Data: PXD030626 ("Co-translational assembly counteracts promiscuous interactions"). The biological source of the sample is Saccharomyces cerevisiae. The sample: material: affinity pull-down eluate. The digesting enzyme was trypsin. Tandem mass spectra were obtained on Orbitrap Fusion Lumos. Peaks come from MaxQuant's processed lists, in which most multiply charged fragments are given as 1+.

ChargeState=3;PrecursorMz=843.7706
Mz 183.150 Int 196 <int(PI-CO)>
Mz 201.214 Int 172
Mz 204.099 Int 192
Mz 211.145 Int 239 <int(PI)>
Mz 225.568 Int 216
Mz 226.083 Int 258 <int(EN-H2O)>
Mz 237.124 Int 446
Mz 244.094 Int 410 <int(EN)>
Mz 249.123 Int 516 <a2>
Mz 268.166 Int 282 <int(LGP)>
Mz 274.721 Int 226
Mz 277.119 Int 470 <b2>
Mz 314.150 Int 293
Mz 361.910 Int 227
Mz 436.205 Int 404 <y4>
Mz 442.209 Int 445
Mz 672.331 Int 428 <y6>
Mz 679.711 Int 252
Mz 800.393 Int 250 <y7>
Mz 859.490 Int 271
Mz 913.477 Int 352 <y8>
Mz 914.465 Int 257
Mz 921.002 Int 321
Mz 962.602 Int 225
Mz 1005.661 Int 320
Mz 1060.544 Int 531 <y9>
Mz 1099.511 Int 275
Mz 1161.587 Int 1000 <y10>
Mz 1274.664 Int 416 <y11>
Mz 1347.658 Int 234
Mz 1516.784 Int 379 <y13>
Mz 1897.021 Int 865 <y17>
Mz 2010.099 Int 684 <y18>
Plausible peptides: {"FENELGPIINQLTFLQHVSSDK": "99%"}
Mods: none; Elemental formula: C114H177N29O36; Mass error: -0.4 ppm; Cleavages seen: 11 of 21; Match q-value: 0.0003; Source protein: Saccharolysin (PRD1, P25375); Species: Saccharomyces cerevisiae